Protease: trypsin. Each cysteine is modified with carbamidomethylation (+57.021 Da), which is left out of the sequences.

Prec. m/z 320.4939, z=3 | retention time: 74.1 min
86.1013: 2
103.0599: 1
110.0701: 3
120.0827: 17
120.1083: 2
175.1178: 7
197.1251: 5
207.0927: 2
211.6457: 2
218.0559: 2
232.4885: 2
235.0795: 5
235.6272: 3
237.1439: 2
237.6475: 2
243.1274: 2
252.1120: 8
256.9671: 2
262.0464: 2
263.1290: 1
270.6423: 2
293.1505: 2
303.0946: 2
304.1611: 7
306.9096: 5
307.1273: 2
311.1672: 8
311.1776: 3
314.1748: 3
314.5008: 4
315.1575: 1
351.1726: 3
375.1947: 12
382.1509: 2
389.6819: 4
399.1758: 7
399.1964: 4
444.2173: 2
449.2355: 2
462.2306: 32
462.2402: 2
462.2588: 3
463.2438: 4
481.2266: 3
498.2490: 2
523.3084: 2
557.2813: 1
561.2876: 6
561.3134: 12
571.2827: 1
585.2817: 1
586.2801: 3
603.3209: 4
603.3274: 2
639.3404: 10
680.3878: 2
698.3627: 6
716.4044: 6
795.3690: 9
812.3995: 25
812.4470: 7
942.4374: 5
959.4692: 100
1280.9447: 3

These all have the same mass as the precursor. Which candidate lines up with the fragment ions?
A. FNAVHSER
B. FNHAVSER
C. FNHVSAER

The answer is C.

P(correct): 99%
What each peak is: y1 +R 175.1178, y2 +E 304.1611, y3 +A 375.1947, y4 +S 462.2306, y6 +HV 698.3627, y7 +N 812.3995, b3 +FNH 399.1758, b4 +V 498.2490, b5 +S 585.2817, y4-H2O 444.2173, y7-NH3 795.3690, b3-NH3 382.1509, b4-NH3 481.2266, a5 557.2813, parent 959.4692, immonium H 110.0701, immonium F 120.0827